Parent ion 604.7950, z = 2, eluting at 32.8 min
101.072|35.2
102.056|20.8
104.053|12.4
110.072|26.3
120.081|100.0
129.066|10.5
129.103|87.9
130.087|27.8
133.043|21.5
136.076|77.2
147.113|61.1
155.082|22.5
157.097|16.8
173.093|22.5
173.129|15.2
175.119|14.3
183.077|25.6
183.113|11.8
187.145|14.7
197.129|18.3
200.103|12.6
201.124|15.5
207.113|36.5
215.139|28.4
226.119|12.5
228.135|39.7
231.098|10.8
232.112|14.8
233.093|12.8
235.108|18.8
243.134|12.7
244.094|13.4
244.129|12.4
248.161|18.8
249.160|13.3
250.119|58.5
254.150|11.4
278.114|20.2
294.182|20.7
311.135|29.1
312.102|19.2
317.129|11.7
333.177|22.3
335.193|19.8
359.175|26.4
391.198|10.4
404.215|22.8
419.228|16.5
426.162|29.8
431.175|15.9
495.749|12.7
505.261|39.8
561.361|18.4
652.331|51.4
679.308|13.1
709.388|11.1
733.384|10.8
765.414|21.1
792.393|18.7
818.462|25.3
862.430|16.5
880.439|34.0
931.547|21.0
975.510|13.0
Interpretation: EAQDLFTAGEK, 0.99
Mods: none
Molecular formula: C52H81N13O20
Theoretical neutral mass: 1207.5721 Da
Precursor error: +2.8 ppm
Backbone bonds with an ion: 7 of 10
Neutral mass: 1207.575 Da
Marked peaks:
101.072|35.2 <Imm-Q>
102.056|20.8 <a1>
104.053|12.4 <unknown>
110.072|26.3 <unknown>
120.081|100.0 <Imm-F>
129.066|10.5 <unknown>
129.103|87.9 <y1-H2O>
130.087|27.8 <y1-NH3>
133.043|21.5 <unknown>
136.076|77.2 <unknown>
147.113|61.1 <y1>
155.082|22.5 <unknown>
157.097|16.8 <unknown>
173.093|22.5 <a2>
173.129|15.2 <unknown>
175.119|14.3 <unknown>
183.077|25.6 <b2-H2O>
183.113|11.8 <unknown>
187.145|14.7 <unknown>
197.129|18.3 <unknown>
200.103|12.6 <unknown>
201.124|15.5 <unknown>
207.113|36.5 <unknown>
215.139|28.4 <unknown>
226.119|12.5 <unknown>
228.135|39.7 <unknown>
231.098|10.8 <unknown>
232.112|14.8 <unknown>
233.093|12.8 <unknown>
235.108|18.8 <unknown>
243.134|12.7 <unknown>
244.094|13.4 <unknown>
244.129|12.4 <y5-H2O(2+)>
248.161|18.8 <unknown>
249.160|13.3 <unknown>
250.119|58.5 <unknown>
254.150|11.4 <unknown>
278.114|20.2 <unknown>
294.182|20.7 <unknown>
311.135|29.1 <b3-H2O>
312.102|19.2 <unknown>
317.129|11.7 <unknown>
333.177|22.3 <y3>
335.193|19.8 <unknown>
359.175|26.4 <unknown>
391.198|10.4 <unknown>
404.215|22.8 <y4>
419.228|16.5 <unknown>
426.162|29.8 <b4-H2O>
431.175|15.9 <unknown>
495.749|12.7 <y9-H2O(2+)>
505.261|39.8 <y5>
561.361|18.4 <unknown>
652.331|51.4 <y6>
679.308|13.1 <unknown>
709.388|11.1 <unknown>
733.384|10.8 <unknown>
765.414|21.1 <y7>
792.393|18.7 <unknown>
818.462|25.3 <unknown>
862.430|16.5 <y8-H2O>
880.439|34.0 <y8>
931.547|21.0 <unknown>
975.510|13.0 <unknown>

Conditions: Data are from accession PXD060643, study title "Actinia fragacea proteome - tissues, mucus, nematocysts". The biological material was derived from Actinia fragacea. Conditions of this sample: extract: SDT buffer protein extract, trypsin digest. Protease used: trypsin. Note that the data were acquired on Q Exactive HF with HCD fragmentation.